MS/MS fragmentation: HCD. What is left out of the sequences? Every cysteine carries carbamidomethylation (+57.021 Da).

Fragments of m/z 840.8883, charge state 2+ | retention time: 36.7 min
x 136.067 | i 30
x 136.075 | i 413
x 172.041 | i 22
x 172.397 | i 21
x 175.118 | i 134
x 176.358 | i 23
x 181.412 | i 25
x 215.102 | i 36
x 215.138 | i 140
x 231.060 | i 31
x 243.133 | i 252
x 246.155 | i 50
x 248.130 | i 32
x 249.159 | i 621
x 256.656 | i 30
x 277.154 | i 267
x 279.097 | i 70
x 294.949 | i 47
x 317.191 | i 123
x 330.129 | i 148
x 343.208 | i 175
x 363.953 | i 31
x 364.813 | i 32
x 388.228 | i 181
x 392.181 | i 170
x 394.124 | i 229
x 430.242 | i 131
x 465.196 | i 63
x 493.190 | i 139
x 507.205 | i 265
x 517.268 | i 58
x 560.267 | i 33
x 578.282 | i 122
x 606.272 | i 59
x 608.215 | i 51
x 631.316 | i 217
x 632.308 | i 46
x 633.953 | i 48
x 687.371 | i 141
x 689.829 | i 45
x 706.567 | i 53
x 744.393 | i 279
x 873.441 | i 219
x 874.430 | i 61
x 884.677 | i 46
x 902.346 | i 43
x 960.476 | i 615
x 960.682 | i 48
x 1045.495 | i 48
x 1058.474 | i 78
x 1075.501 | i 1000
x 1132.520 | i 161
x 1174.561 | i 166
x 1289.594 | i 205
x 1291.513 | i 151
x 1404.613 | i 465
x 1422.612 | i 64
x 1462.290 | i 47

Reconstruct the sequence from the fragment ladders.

For the precursor at m/z 840.8883 in charge state 2+, the neutral mass is 1679.762 Da.

Beginning at water plus a proton (19.018), read the y ions from the C-terminus:
y1 175.118: +156.100 = R
y2 246.155: +71.037 = A
y3 317.191: +71.036 = A
y4 388.228: +71.037 = A
y5 517.268: +129.040 = E
y6 631.316: +114.048 = N
y7 744.393: +113.077 = L/I
y8 873.441: +129.048 = E
y9 960.476: +87.035 = S
y10 1075.501: +115.025 = D
y11 1174.561: +99.060 = V
y12 1289.594: +115.033 = D
y13 1404.613: +115.019 = D
Going from the last y ion to the whole peptide (MH+): 276.16 = possibly L/I + Y

b-ion series, N-terminus onward, starting at 1.007 (a proton):
b2 277.154: +276.147 = possibly L/I + Y
b3 392.181: +115.027 = D
b4 507.205: +115.024 = D
b5 606.272: +99.067 = V

These singly charged ions give only part of the sequence: [276.147]DDVDSELNEAAAR. L = Leu or Ile.

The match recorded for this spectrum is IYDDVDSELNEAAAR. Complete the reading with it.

- IY: calculated 276.147, observed 276.147
The peptide's calculated mass is 1679.764 Da.

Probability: 99%
Peak annotations:
* 136.075 = Y immonium
* 175.118 = y1
* 215.102 = internal DV
* 215.138 = internal EL-CO
* 231.060 = internal DD
* 243.133 = internal EL
* 246.155 = y2
* 249.159 = a2
* 277.154 = b2
* 279.097 = internal YD
* 317.191 = y3
* 330.129 = internal DDV
* 388.228 = y4
* 392.181 = b3
* 394.124 = internal YDD
* 493.190 = internal YDDV
* 507.205 = b4
* 517.268 = y5
* 578.282 = a5
* 606.272 = b5
* 631.316 = y6
* 744.393 = y7
* 873.441 = y8
* 960.476 = y9
* 1058.474 = y10-NH3
* 1075.501 = y10
* 1174.561 = y11
* 1289.594 = y12
* 1404.613 = y13